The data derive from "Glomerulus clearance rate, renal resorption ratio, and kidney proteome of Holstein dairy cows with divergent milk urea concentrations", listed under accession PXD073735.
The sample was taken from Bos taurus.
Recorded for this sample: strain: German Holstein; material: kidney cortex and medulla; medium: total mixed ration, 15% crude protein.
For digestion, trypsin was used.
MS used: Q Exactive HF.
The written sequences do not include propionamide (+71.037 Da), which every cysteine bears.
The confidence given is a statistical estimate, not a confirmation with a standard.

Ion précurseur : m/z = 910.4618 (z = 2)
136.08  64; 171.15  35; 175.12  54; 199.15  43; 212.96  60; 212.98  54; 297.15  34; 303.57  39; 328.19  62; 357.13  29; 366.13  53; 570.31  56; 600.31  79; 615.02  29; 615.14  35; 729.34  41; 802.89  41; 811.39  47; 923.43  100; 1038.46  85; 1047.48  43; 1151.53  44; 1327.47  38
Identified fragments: 175.12: y1 +R | 600.31: y5 | 729.34: y6 +E | 923.43: y8 +GH | 1038.46: y9 +D | 1151.53: y10 +L | 811.39: y14^2 | 199.15: b2 +VV | 328.19: b3 +E | 570.31: b5 +LE | 802.89: y14-NH3^2 | 171.15: a2
Assignment: VVELEVLDGHEPEAQR
Estimated confidence: 99%
PTMs: none
Formula: C78H126N22O28
Monoisotopic mass: 1818.9112 Da
Mass error: -1.2 ppm
Share of listed intensity explained: 59%
Backbone bonds with an ion: 9 of 15
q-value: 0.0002
Protein's organism: Bos taurus
Peptide ends: one end was not made by the enzyme